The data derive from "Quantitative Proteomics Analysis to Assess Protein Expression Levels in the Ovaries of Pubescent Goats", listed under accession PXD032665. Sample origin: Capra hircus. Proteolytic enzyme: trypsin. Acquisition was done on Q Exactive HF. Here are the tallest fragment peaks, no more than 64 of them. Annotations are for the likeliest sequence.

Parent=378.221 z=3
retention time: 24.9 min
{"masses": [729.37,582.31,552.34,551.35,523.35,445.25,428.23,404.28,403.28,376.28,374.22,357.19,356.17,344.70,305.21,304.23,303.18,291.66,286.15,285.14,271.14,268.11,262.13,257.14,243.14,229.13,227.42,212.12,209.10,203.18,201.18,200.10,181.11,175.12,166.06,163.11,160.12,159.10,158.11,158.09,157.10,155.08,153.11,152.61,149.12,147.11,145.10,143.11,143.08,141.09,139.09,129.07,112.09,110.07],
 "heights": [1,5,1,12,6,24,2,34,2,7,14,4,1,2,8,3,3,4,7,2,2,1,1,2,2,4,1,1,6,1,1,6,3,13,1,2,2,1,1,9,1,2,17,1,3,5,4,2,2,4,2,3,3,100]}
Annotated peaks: y1 = 175.12, y3 = 303.18, y4 = 374.22, y5 = 445.25, y6 = 582.31, y6^2 = 291.66, y7 = 729.37, b1 = 404.28, b2 = 551.35, b3^2 = 344.70, y1-NH3 = 158.09, y2-NH3 = 229.13, y3-NH3 = 286.15, y4-NH3 = 357.19, y5-NH3 = 428.23, a1 = 376.28, a2 = 523.35, AG internal = 129.07, AA internal = 143.08, HA-CO internal = 181.11, AAG internal = 200.10, HA internal = 209.10, FH-CO internal = 257.14, AAGA internal = 271.14, FH internal = 285.14, FHA internal = 356.17, Imm-H = 110.07, Imm-R-NH3 = 112.09
Possible sequences:
  (+304.21)-VFHAAGAR: 99%
Matched intensity: 80% | Cleavages seen: 6 of 7 | From protein: Dehydrogenase/reductase SDR family member 7B (DHRS7B, A0A8C2P928)